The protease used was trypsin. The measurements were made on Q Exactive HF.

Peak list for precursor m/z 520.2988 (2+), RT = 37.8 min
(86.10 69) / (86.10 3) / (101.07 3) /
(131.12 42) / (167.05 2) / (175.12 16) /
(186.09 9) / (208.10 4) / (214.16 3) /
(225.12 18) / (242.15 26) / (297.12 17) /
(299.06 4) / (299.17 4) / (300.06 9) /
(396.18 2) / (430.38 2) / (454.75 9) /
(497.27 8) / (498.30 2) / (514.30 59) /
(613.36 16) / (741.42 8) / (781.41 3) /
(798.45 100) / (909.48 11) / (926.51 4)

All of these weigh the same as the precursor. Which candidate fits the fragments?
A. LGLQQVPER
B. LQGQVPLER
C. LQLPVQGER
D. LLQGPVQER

Selected: B, LQGQVPLER. Tally of matched b and y ions: 2 for A, 8 for B, 4 for C and 2 for D.

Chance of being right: 99%
Assigned peaks:
- 86.10: imm L/I
- 101.07: imm Q
- 175.12: y1+
- 186.09: int QG
- 214.16: a2+
- 225.12: b2-NH3+
- 242.15: b2+
- 299.17: b3+
- 454.75: y8-H2O++
- 497.27: y4-NH3+
- 514.30: y4+
- 613.36: y5+
- 741.42: y6+
- 781.41: y7-NH3+
- 798.45: y7+
- 909.48: y8-NH3+
- 926.51: y8+